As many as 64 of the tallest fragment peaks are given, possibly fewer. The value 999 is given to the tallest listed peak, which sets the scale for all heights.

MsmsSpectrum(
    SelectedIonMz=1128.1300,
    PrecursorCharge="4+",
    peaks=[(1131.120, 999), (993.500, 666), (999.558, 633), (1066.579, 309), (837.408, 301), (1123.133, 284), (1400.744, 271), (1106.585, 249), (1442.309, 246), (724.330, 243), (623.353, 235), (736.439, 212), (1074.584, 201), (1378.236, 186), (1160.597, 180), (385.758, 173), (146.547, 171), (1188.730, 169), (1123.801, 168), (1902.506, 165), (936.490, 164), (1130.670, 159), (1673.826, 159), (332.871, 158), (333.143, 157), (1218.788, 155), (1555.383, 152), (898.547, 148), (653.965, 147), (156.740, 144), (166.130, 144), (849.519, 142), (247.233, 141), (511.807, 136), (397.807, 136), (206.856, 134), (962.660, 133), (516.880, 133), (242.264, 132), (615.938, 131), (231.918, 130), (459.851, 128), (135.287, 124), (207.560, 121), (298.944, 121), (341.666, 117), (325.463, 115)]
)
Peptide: [iTRAQ8plex]-TFAEIP[Oxidation]NGFAAFK[iTRAQ8plex]EIPAGGLVQLLFFIGVLESSVM[Oxidation]R
Chance of being right: 20%
Other candidates: [iTRAQ8plex]-TFAEIPNGFAAFK[iTRAQ8plex]EIP[Oxidation]AGGLVQLLFFIGVLESSVM[Oxidation]R (10%)
These differ only in where the modification sits.
Observed mass: 4508.491 Da
Annotated peaks for the leading candidate:
724.330	y6
837.408	y7
936.490	y8
993.500	y9
1074.584	b14^2
1106.585	y10
1131.120	b15^2
1400.744	y12
1442.309	b22^2
1555.383	b24^2

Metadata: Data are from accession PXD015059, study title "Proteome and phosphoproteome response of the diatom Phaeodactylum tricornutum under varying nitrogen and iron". The origin of the sample is Phaeodactylum tricornutum. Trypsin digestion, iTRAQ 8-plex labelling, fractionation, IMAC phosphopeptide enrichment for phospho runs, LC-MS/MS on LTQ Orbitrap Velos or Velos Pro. Peptides were produced with trypsin as the protease. Note that the instrument was LTQ Orbitrap Velos.